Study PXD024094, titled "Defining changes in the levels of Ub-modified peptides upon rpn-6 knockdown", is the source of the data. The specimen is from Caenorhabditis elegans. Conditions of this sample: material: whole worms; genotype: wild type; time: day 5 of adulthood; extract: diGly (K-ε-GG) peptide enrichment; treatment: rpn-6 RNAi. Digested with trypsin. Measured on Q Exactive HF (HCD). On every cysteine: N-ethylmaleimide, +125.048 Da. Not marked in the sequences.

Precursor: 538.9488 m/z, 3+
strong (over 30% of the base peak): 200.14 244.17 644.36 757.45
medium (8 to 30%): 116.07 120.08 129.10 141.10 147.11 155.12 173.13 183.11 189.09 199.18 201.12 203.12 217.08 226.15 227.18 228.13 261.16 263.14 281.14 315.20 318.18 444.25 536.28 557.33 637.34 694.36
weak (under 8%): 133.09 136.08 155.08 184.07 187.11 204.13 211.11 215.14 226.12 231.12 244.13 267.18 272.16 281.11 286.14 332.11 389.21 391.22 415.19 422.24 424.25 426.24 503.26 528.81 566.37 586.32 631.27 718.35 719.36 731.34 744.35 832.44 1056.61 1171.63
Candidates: {"NLSEDGK[GG]LSIEAPK": "99%"}
Mods: a diglycine remnant of ubiquitin on K7
Error: -0.9 ppm
Cleavages seen: 10 of 13
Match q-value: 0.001
Measured neutral mass: 1613.825 Da
Cleavage: one end was not made by the enzyme
Peaks accounted for:
* 147.11 = y1
* 244.17 = y2
* 315.20 = y3
* 444.25 = y4
* 557.33 = y5
* 644.36 = y6
* 757.45 = y7
* 1056.61 = y9
* 528.81 = y9^2
* 1171.63 = y10
* 586.32 = y10^2
* 694.36 = y12^2
* 228.13 = b2
* 129.10 = y1-H2O
* 226.15 = y2-H2O
* 426.24 = y4-H2O
* 211.11 = b2-NH3
* 200.14 = a2
* 173.13 = int(LS-CO)
* 183.11 = int(LS-H2O)
* 189.09 = int(SE-CO)
* 201.12 = int(LS)
* 217.08 = int(SE)
* 332.11 = int(SED)
* 415.19 = int(DGK[GG])